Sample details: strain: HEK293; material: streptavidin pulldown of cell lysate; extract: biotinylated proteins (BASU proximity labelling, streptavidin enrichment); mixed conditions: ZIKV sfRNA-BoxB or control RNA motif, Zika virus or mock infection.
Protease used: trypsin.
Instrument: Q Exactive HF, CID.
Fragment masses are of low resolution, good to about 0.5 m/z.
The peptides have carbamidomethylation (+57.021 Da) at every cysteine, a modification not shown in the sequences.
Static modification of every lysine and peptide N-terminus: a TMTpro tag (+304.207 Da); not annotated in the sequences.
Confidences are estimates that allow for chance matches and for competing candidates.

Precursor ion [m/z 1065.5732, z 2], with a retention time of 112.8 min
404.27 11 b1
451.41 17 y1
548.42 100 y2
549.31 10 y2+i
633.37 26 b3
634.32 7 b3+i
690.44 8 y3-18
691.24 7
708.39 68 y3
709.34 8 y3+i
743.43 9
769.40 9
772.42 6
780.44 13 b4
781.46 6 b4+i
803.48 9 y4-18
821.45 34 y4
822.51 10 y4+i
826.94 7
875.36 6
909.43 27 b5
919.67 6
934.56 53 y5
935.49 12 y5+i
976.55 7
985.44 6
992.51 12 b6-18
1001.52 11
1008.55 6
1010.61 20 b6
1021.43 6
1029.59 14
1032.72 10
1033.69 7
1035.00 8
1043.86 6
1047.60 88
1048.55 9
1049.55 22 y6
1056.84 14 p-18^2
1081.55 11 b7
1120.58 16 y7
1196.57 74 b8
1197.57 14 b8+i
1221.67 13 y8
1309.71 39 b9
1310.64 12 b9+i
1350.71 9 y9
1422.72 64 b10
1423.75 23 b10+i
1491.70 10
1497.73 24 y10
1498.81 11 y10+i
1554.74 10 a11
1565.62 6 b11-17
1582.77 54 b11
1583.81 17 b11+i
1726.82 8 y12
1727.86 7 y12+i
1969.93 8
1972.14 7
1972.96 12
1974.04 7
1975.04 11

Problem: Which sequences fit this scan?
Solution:
#1 VNDFETADILCPK, 99%

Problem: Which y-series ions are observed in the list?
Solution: y1, y2, y3, y4, y5, y6, y7, y8, y9, y10 and y12.

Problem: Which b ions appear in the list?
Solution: b1, b3, b4, b5, b6, b7, b8, b9, b10 and b11.

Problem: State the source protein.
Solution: Kinetochore protein Nuf2 (NUF2, Q9BZD4), residues 101 to 113.

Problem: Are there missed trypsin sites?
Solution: Missed sites: 0.